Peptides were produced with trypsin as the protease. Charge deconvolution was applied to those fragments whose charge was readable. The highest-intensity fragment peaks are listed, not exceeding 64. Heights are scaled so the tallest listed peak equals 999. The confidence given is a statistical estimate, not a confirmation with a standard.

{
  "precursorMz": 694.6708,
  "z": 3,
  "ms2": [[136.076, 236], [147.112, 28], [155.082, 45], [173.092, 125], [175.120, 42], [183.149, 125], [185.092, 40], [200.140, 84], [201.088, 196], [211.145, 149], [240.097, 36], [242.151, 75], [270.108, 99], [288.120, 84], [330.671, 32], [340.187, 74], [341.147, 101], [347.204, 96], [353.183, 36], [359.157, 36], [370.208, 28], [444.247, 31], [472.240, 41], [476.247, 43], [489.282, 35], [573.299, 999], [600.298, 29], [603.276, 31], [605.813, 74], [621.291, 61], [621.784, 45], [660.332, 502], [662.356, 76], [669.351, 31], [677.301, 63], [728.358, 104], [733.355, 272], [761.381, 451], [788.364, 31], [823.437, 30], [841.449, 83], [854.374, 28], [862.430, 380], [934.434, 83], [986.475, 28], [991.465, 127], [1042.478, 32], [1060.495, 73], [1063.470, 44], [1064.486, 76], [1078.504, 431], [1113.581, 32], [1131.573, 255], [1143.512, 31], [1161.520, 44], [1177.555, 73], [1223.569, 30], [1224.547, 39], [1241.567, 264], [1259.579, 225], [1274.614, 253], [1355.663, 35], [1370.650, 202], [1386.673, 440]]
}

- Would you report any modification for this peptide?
  No reportable modification.

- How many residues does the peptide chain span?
  19 residues.

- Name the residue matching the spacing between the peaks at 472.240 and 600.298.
  Measured gap 128.058 versus residue mass 128.059: a match to glutamine (Q).

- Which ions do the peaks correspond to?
  573.299,y(5)
660.332,y(6)
761.381,y(7)
1078.504,y(10)
862.430,y(8)
1241.567,y(11)
136.076,imm Y
201.088,b(2)
991.465,y(9)
173.092,a(2)
728.358,b(7)
341.147,b(4)-H2O
270.108,b(3)-H2O
347.204,y(3)
288.120,b(3)
841.449,b(8)
242.151,int(LQ)
1060.495,y(10)-H2O
621.291,y(11)++
476.247,y(4)
175.120,y(1)
472.240,b(5)
185.092,int(SP)
1224.547,y(11)-NH3
359.157,b(4)
330.671,y(6)++
444.247,a(5)
1223.569,y(11)-H2O
823.437,b(8)-H2O
600.298,b(6)
370.208,int(LQQ)

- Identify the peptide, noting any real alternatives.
  AESALQQLYSETTSPEATR 99%

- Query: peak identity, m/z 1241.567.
  Ion: y(11). m/z: 1241.567. Corresponds to the last 11 residues (YSETTSPEATR), charge 1+.

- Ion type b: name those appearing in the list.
  b2, b3, b4, b5, b6, b7 and b8.

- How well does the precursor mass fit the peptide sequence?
  The deviation from the calculated m/z of 694.6710 is -0.3 ppm.

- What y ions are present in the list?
  y1, y3, y4, y5, y6, y7, y8, y9, y10 and y11.